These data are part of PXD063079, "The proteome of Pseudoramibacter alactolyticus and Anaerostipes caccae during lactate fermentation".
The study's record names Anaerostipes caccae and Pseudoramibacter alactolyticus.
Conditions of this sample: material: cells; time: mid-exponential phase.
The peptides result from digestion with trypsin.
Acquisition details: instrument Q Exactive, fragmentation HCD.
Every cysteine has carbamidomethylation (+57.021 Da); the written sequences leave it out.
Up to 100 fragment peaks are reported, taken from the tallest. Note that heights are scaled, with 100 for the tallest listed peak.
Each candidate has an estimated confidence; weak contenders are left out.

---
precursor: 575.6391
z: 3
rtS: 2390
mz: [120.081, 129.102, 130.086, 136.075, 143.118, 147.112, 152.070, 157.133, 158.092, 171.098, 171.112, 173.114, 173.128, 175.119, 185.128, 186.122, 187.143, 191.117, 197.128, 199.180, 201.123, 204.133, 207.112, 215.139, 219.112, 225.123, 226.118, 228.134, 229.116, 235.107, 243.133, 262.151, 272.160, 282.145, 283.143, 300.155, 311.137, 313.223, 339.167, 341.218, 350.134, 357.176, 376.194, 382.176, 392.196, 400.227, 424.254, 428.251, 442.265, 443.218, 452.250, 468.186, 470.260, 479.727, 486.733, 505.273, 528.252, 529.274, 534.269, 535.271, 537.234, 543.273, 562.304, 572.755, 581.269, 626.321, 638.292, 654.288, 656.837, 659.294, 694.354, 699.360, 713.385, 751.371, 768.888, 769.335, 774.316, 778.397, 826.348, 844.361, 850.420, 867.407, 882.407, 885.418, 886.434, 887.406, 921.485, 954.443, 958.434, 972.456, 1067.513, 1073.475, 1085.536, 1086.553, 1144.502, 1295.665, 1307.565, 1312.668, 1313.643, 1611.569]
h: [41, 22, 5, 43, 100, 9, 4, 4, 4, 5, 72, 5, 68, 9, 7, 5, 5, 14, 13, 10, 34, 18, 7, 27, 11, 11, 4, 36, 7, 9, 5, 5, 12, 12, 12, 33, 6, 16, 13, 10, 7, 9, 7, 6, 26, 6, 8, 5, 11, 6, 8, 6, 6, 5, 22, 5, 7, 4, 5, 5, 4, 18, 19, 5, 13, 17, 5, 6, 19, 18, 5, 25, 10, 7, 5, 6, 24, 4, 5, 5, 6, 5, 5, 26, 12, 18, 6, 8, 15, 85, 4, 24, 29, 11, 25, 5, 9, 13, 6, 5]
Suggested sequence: AVELGGLISGEHGIGMGK, secure, 99%
PTMs: none
Monoisotopic mass: 1723.8927 Da
Precursor mass error: +1.6 ppm
Explained intensity: 59%
Source protein: Putative glycolate oxidase, subunit GlcD (HMP0721_1530, E6MHP5)
Protein's organism: Pseudoramibacter alactolyticus
Measured neutral mass: 1723.895 Da
Fragment matches: y1-H2O 129.102, y1-NH3 130.086, a2 143.118, y1 147.112, b2 171.112, int. IS-CO 173.128, y2-H2O 186.122, int. IS 201.123, y2 204.133, int. EL-CO 215.139, int. EL-H2O 225.123, int. LGG 228.134, int. VE 229.116, int. EL 243.133, a3 272.160, b3-H2O 282.145, b3 300.155, int. LGGL 341.218, int. ELGG 357.176, y4 392.196, a5 442.265, y9++ 443.218, b5-H2O 452.250, b5 470.260, y10++ 486.733, y5 505.273, y11-H2O++ 534.269, y11++ 543.273, y6 562.304, y14++ 656.837, y7 699.360, y15++ 713.385, y16-H2O++ 768.888, y9-H2O 867.407, y9 885.418, y10-H2O 954.443, y10 972.456, y11 1085.536, y14 1312.668